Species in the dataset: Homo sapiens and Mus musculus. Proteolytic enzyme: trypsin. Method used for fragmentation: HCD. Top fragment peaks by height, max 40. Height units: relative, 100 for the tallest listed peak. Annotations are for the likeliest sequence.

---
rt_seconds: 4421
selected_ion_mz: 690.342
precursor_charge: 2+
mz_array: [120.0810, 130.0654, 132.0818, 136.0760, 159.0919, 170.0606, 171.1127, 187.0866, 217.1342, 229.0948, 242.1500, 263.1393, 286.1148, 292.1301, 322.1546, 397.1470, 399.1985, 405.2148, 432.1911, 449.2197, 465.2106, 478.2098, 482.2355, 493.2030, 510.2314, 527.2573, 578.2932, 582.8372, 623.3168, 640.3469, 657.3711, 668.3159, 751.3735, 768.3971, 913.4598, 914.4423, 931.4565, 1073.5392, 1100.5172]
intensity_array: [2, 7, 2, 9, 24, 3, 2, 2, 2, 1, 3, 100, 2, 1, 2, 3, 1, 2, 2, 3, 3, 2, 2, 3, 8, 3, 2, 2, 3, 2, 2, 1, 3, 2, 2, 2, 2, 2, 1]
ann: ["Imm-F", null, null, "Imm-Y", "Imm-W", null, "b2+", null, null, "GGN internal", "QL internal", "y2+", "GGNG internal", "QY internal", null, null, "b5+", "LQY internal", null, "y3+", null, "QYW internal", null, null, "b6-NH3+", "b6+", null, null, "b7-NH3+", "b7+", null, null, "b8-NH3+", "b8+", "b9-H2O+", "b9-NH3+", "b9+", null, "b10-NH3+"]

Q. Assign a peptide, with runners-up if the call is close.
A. LGGNGQLQYWPF (prob. 99%)

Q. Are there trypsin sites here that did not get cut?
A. There are none.

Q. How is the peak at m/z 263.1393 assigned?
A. mz=263.1393; ion=y2+; description=the last 2 residues (PF), charge 1+